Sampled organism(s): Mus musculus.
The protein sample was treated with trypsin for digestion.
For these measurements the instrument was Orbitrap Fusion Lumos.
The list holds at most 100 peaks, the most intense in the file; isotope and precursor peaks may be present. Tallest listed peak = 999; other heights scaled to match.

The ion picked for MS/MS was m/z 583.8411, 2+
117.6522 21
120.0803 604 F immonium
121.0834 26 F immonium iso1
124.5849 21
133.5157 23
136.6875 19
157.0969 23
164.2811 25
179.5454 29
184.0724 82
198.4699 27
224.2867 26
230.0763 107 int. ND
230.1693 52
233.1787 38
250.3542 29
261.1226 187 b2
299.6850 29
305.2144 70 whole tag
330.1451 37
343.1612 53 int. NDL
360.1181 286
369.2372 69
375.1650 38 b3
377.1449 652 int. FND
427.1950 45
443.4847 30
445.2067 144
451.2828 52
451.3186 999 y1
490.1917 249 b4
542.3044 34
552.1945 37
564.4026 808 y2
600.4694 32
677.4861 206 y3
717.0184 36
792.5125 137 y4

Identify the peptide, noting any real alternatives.
1. [Acetyl]-AFNDLLK[TMTpro]: 99%